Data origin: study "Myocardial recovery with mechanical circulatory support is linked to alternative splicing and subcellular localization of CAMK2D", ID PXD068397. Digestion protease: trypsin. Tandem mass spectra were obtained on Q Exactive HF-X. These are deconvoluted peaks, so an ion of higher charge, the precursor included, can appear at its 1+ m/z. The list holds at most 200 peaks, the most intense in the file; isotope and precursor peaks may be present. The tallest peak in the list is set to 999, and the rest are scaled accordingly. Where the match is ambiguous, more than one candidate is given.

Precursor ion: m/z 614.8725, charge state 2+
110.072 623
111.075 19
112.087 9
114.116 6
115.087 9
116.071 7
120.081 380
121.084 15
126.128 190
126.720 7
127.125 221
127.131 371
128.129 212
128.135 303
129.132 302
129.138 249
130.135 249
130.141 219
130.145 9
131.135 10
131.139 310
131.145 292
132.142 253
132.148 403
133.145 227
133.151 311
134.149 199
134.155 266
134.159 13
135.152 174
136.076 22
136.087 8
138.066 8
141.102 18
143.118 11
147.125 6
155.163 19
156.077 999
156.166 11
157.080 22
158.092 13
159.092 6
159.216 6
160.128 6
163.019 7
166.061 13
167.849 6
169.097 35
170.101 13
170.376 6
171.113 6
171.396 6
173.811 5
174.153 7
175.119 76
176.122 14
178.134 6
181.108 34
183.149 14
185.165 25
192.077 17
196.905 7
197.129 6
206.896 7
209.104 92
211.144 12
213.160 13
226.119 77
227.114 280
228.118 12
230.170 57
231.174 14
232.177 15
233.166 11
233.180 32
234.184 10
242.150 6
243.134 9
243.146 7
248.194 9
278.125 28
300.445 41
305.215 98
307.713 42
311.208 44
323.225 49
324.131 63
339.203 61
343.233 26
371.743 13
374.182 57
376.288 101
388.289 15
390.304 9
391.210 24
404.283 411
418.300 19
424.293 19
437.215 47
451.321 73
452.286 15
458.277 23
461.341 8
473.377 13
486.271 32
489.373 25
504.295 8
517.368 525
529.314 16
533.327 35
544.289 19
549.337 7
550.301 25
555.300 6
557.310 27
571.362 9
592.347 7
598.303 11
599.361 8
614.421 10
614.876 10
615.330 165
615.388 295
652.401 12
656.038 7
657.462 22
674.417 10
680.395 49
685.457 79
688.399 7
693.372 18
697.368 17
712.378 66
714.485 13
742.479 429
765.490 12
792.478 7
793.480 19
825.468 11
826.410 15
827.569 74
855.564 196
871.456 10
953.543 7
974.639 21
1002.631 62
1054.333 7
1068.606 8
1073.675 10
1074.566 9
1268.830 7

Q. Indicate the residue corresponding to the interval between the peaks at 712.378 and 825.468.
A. Delta = 113.090; match: leucine or isoleucine (L/I) (residue mass 113.084).

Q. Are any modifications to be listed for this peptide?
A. Yes. Reportable: a TMTpro tag on the N-terminus.

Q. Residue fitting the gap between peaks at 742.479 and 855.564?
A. The observed gap, 113.085, agrees with the residue mass of leucine or isoleucine (L/I), 113.084.

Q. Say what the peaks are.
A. 156.08 -> y1+ +H, 227.11 -> y2+ +A, 374.18 -> y3+ +F, 544.29 -> y5+ +GL, 712.38 -> y7+ +PA, 825.47 -> y8+ +L, 404.28 -> b1+ +(tmtpro)-V, 517.37 -> b2+ +L, 685.46 -> b4+ +PA, 742.48 -> b5+ +G, 855.56 -> b6+ +L, 1002.63 -> b7+ +F, 1073.68 -> b8+ +A, 138.07 -> y1-H2O+, 209.10 -> y2-H2O+, 376.29 -> a1+, 489.37 -> a2+, 657.46 -> a4+, 714.49 -> a5+, 827.57 -> a6+, 974.64 -> a7+, 614.88 -> parent++, 141.10 -> PA-CO internal, 143.12 -> GL-CO internal, 169.10 -> PA internal, 171.11 -> GL internal, 183.15 -> LP-CO internal, 211.14 -> LP internal, 226.12 -> PAG internal, 242.15 -> AGL internal, 339.20 -> LPAG internal, 486.27 -> PAGLF internal, 557.31 -> PAGLFA internal, 110.07 -> imm(H), 120.08 -> imm(F), 305.22 -> cleaved tag, 126.13 -> tag reporter, 127.13 -> tag reporter, 127.13 -> tag reporter, 128.13 -> tag reporter, 128.14 -> tag reporter, 129.13 -> tag reporter, 129.14 -> tag reporter, 130.14 -> tag reporter, 130.14 -> tag reporter, 130.15 -> tag reporter, 131.14 -> tag reporter, 131.14 -> tag reporter, 131.15 -> tag reporter, 132.14 -> tag reporter, 132.15 -> tag reporter, 133.15 -> tag reporter, 133.15 -> tag reporter, 134.15 -> tag reporter, 134.16 -> tag reporter, 134.16 -> tag reporter, 135.15 -> tag reporter, 111.08 -> imm(H) isotope, 121.08 -> imm(F) isotope, 157.08 -> y1+ isotope, 228.12 -> y2+ isotope

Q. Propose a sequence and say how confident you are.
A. (tmtpro)-VLPAGLFAH - confident, 99%

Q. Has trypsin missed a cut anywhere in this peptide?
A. Missed sites: 0.

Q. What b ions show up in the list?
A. b1, b2, b4, b5, b6, b7 and b8.